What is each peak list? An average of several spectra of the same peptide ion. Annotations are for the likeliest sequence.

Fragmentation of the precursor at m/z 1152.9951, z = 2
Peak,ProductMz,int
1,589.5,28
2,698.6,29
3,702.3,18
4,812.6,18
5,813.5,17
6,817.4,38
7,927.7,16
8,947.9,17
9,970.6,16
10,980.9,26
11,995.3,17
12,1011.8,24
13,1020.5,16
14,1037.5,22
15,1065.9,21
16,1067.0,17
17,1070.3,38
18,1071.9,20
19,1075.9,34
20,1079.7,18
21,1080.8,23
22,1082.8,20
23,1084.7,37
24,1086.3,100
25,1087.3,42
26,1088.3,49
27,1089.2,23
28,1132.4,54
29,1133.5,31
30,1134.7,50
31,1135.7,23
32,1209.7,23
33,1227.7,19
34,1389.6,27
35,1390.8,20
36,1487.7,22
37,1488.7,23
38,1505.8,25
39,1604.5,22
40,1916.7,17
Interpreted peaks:
589.5	b6
698.6	y6
702.3	b7
817.4	b8
1227.7	y11-H3PO4
1488.7	y12
1505.8	y13-H3PO4
1916.7	b17
Peptide candidates:
  [Dimethyl]-AVDAGM[Oxidation]LDYDS[Phospho]DDN[Deamidated]PIVVDK[Dimethyl]: fairly confident
Molecular formula: C95H150N21O41PS | Calculated mass: 2303.9756 Da | Intensity explained: 18% | Species: Arabidopsis thaliana

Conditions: Sample: Arabidopsis thaliana. The experiment used CID for fragmentation. Fragment m/z values are accurate only to about 0.5.